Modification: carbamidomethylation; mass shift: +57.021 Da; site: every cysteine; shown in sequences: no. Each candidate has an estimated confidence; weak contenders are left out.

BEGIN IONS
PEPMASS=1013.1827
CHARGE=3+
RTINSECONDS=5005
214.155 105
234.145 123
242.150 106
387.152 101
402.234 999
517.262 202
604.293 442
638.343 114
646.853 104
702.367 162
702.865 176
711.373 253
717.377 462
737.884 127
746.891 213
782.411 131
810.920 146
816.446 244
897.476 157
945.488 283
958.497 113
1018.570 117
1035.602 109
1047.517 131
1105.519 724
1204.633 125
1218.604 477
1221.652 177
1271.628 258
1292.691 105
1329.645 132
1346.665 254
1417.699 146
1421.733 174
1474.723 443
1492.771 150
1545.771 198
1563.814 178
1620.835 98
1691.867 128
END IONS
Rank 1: QLEGQRPLLADAEAAGAQLCEVLSDPASK
Certainty: 99%
Mods: only the fixed ones
Chemical formula: C128H213N37O46S
Calculated monoisotopic mass: 3036.5186 Da
Backbone bonds with an ion: 18 of 28
Precursor neutral mass: 3036.526 Da
Peak assignments: y2 234.145, y4 402.234, y5 517.262, y6 604.293, y7 717.377, y8 816.446, y9 945.488, y10 1105.519, y11 1218.604, y12 1346.665, y13 1417.699, y14 1474.723, y15 1545.771, b2 242.150, b9 1035.602, b11 1221.652, b12 1292.691, b12^2 646.853, b13 1421.733, b13^2 711.373, b14 1492.771, b14^2 746.891, b15 1563.814, b15^2 782.411, b16 1620.835, b16^2 810.920, b17 1691.867, y12-17 1329.645, b9-17 1018.570, b11-17 1204.633, b12-17^2 638.343, b13-18^2 702.367, b13-17^2 702.865, b14-18^2 737.884, b19-17^2 958.497, a2 214.155, internal ADAE 387.152

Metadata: Derived from Nasonia vitripennis. The proteins were cleaved with trypsin. Measurements were performed with Q Exactive HF as the instrument.